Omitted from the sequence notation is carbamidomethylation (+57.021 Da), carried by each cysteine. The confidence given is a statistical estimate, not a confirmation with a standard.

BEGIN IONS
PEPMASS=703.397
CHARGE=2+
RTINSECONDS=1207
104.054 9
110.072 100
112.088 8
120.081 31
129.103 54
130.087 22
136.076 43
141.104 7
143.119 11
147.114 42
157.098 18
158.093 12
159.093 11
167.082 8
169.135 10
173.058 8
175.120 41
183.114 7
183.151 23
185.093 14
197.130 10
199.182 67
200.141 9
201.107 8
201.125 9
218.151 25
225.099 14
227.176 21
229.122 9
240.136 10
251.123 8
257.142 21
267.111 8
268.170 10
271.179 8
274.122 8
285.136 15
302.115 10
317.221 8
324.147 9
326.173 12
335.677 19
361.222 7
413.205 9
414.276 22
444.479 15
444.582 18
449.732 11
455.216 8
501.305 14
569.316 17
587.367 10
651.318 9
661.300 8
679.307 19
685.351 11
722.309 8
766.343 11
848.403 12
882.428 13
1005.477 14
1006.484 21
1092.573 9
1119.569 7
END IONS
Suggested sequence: LISPIDEHSPVAK, 99%
Elemental formula: C63H104N16O20
Share of listed intensity explained: 43%
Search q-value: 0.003
From protein: Methylmalonyl-CoA epimerase, mitochondrial (CSKR_109248, A0A8T1M9W9)
Species: Clonorchis sinensis
Observed mass: 1404.779 Da
Specificity: one end was not made by the enzyme
Fragment annotation: 110.072: immonium H, 129.103: y1-H2O, 130.087: y1-NH3, 147.114: y1, 199.182: a2, 200.141: y2-H2O, 201.125: y2-NH3, 218.151: y2, 227.176: b2, 317.221: y3, 326.173: internal PID, 413.205: internal SPID, 414.276: y4, 455.216: internal PIDE, 501.305: y5, 679.307: internal PIDEHS, 882.428: y8, 1092.573: y10

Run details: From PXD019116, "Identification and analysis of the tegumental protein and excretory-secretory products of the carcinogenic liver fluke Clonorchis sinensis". Organisms in this study: Rattus norvegicus and Clonorchis sinensis. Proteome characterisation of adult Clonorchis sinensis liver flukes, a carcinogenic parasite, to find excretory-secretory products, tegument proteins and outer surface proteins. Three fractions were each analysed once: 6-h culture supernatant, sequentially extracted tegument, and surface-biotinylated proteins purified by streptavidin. Experimental condition: time: adult stage. The proteins underwent trypsin digestion. The instrument was LTQ Orbitrap Elite.